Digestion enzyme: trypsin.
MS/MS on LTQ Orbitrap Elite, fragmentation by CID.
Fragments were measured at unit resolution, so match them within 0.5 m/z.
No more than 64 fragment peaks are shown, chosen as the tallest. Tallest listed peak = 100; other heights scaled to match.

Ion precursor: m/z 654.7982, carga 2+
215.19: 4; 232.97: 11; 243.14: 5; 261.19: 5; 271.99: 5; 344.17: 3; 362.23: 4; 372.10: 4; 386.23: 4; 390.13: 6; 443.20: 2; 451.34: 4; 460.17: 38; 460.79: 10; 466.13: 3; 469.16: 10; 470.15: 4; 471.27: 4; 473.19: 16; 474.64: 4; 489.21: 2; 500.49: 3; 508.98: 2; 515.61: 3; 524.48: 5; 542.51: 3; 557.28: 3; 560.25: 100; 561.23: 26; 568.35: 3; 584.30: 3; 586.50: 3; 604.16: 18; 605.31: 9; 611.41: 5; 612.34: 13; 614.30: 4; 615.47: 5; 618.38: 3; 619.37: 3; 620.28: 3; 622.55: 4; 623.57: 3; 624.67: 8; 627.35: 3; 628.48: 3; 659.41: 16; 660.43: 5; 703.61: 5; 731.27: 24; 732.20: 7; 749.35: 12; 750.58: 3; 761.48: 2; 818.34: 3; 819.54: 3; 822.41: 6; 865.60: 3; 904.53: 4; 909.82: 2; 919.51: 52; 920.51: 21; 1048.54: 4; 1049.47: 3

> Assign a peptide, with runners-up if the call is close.
EMEPYVSSNPR (99%)

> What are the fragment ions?
386.23 is y3, 473.19 is y4, 560.25 is y5, 659.41 is y6, 822.41 is y7, 919.51 is y8, 460.17 is y8++, 1048.54 is y9, 261.19 is b2, 390.13 is b3, 749.35 is b6, 243.14 is b2-H2O, 372.10 is b3-H2O, 469.16 is b4-H2O, 731.27 is b6-H2O, 818.34 is b7-H2O, 232.97 is a2, 362.23 is a3, 470.15 is b4-H2O M+1, 561.23 is y5 M+1, 660.43 is y6 M+1, 732.20 is b6-H2O M+1, 920.51 is y8 M+1, 1049.47 is y9 M+1

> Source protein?
FAD-binding PCMH-type domain-containing protein (LOC123183295, A0A3B6A203, Triticum aestivum), residues 457 to 467; the same sequence is also encoded elsewhere (other genes: 2).

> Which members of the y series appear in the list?
y3, y4, y5, y6, y7, y8 and y9.

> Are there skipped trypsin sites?
There are none.

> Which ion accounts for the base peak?
The ion y5 gives the peak at m/z 560.25; it corresponds to the last 5 residues (SSNPR), charge 1+.